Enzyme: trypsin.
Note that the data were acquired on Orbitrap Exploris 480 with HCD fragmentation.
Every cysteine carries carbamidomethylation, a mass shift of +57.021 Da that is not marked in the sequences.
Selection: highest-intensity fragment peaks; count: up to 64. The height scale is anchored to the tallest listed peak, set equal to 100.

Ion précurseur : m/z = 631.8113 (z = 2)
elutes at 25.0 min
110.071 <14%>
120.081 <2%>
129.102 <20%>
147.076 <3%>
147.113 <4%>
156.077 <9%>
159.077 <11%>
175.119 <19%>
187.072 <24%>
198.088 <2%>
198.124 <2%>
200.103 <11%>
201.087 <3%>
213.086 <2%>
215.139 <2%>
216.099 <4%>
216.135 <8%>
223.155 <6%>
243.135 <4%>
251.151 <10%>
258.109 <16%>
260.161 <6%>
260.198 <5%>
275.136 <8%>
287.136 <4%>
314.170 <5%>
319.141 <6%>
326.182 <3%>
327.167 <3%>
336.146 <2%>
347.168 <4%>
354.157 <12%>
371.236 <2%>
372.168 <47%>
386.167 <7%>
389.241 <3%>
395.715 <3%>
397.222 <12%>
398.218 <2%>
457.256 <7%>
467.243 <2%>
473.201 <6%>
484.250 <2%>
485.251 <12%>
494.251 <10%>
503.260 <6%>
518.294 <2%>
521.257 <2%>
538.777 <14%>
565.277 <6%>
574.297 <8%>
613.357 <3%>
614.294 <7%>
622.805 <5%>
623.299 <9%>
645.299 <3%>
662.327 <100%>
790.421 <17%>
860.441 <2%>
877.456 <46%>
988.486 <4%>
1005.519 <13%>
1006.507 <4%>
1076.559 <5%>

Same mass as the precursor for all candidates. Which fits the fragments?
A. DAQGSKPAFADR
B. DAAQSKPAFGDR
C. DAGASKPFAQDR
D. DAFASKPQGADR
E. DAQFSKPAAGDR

It is B, DAAQSKPAFGDR. Looking at matched b and y ions, we get 5 for A, 16 for B, 5 for C, 5 for D and 6 for E.

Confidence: firm, 99%
Interpreted peaks:
  175.119 y1
  347.168 y3
  565.277 y5
  662.327 y6
  790.421 y7
  395.715 y7 2+
  877.456 y8
  1005.519 y9
  503.260 y9 2+
  1076.559 y10
  538.777 y10 2+
  574.297 y11 2+
  187.072 b2
  258.109 b3
  386.167 b4
  473.201 b5
  645.299 y6-NH3
  988.486 y9-NH3
  494.251 y9-H2O 2+
  159.077 a2
  622.805 p-H2O 2+
  623.299 p-NH3 2+
  198.088 int QS-H2O
  198.124 int SK-H2O
  200.103 int AQ
  216.099 int QS
  216.135 int SK
  287.136 int AQS
  120.081 immonium F